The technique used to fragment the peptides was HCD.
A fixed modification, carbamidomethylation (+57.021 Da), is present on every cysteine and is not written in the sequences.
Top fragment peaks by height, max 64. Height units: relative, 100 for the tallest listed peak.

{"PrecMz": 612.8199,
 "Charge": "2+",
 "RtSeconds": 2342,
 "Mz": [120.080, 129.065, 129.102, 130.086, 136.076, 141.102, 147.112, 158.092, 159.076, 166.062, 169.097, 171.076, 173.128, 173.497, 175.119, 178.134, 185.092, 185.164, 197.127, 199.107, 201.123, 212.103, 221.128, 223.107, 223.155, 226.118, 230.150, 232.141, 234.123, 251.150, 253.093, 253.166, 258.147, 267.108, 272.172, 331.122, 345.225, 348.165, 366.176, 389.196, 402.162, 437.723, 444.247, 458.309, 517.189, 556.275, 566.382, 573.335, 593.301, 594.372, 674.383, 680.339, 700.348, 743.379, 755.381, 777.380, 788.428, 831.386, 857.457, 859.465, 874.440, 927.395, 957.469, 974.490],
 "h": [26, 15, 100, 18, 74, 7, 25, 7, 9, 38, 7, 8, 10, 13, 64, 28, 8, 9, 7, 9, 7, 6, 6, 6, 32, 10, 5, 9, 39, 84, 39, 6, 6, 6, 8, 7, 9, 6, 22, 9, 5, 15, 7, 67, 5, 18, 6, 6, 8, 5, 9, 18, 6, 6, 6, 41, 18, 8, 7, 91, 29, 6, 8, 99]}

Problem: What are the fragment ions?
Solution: 175.12 -> y1, 232.14 -> y2, 345.23 -> y3, 458.31 -> y4, 573.34 -> y5, 674.38 -> y6, 788.43 -> y7, 859.47 -> y8, 974.49 -> y9, 556.28 -> y10^2, 251.15 -> b2, 366.18 -> b3, 158.09 -> y1-NH3, 957.47 -> y9-NH3, 348.17 -> b3-H2O, 223.16 -> a2, 253.09 -> int. HD, 331.12 -> int. NTD, 402.16 -> int. DANT

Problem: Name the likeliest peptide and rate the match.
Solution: LHDANTDLIGR, probability 99%

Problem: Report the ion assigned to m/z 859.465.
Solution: At m/z 859.465 the ion is y8, which denotes the last 8 residues (ANTDLIGR), charge 1+.